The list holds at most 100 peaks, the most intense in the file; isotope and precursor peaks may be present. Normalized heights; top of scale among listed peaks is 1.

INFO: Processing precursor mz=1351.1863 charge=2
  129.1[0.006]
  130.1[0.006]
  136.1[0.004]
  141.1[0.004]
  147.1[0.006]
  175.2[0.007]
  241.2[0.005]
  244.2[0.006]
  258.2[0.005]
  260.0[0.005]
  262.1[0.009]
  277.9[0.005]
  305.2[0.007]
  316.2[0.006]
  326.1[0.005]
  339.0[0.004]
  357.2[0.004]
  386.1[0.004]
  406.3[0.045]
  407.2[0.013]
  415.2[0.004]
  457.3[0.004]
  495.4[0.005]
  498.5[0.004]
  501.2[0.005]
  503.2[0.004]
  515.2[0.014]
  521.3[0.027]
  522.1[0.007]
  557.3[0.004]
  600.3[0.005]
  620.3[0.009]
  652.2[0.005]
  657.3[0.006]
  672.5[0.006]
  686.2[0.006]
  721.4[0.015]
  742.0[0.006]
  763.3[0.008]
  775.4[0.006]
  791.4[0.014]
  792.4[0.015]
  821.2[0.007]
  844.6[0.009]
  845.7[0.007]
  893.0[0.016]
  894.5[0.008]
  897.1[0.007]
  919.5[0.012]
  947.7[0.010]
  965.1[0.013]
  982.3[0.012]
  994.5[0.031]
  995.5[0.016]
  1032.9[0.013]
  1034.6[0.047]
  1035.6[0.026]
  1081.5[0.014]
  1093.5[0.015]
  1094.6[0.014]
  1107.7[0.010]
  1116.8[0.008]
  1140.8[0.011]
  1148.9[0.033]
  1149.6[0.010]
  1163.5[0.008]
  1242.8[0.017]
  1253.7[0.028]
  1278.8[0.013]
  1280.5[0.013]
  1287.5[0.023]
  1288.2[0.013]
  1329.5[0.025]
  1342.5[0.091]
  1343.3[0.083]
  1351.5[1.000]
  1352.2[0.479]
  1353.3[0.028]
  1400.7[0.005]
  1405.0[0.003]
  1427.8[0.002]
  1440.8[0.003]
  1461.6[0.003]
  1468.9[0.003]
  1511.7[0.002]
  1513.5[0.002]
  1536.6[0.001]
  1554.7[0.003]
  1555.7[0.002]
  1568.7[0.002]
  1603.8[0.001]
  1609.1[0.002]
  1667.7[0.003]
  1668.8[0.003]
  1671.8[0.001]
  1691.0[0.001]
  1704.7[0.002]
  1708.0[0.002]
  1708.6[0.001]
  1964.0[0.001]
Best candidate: TRQEYLKDLAENFVTTATVDTSAK
Reliability: 99%
Mods: none
Elemental formula: C117H189N31O42
Calculated mass: 2700.3606 Da
Backbone bonds with an ion: 18 of 23
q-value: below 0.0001
Species: Mus musculus
What each peak is:
y1 +K: 147.1
y3 +SA: 305.2
y4 +T: 406.3
y5 +D: 521.3
y6 +V: 620.3
y7 +T: 721.4
y8 +A: 792.4
y10 +TT: 994.5
y11 +V: 1093.5
y15: 1554.7
b2 +TR: 258.2
b3 +Q: 386.1
b4 +E: 515.2
b6 +YL: 791.4
b7 +K: 919.5
b8 +D: 1034.6
b12: 1461.6
b14 +FV: 1708.0
b20^2+: 1148.9
b22^2+ +TS: 1242.8
y1-H2O: 129.1
y1-NH3: 130.1
y5-H2O: 503.2
y8-NH3: 775.4
b2-NH3: 241.2
b17-NH3: 1964.0
a6: 763.3
p-H2O^2+: 1342.5
imm(Y): 136.1
y4 iso1: 407.2
y5 iso1: 522.1
y10 iso1: 995.5
b8 iso1: 1035.6
y15 iso1: 1555.7

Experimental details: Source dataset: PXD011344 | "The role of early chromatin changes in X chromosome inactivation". Sample from Mus musculus. The sample: strain: TX1072 female embryonic stem cell line or derived clone; material: embryonic stem cell nuclear extract; extract: anti-FLAG immunoprecipitation, on-bead digest. Enzyme: trypsin. Recorded with HCD fragmentation (instrument: Orbitrap Fusion). Fragments were measured at unit resolution, so match them within 0.5 m/z.